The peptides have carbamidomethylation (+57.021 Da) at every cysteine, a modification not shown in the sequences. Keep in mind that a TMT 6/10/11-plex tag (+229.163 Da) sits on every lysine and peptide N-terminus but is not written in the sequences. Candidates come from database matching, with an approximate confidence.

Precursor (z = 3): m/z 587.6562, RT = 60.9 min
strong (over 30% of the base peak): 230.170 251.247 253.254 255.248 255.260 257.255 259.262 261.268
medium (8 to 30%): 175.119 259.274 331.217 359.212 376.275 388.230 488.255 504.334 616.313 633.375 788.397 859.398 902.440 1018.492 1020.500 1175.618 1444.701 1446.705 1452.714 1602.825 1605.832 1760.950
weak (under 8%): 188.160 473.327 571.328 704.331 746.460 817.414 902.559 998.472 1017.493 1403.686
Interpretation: EEQQDRLEQK - 90%
Chemical formula: C68[13C]8H127N19[15N]2O26; Calculated mass: 1759.9470 Da; Intensity explained: 20%; Backbone bonds with an ion: 8 of 9; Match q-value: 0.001; Protein: Clathrin light chain (MGAL_10B073122, A0A8B6DB95); Taxon: Mytilus galloprovincialis; Observed mass: 1759.947 Da; Stretches of unproven order: Q4-D5
Assignments:
- 230.170: whole tag
- 331.217: a1
- 359.212: b1
- 376.275: y1
- 488.255: b2
- 504.334: y2
- 616.313: b3
- 633.375: y3
- 746.460: y4
- 859.398: b5
- 902.559: y5
- 998.472: b6-NH3
- 1760.950: p

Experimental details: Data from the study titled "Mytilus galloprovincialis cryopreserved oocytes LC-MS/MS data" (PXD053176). The sample was taken from Mytilus galloprovincialis. Sample conditions: material: oocytes; multiplexed conditions: seawater control, DMSO 1.5 M, ethylene glycol 1.5 M, each cryoprotectant with flash freezing or monitored slow freezing; fraction: 1. Digestion: trypsin. MS used: LTQ Orbitrap Elite.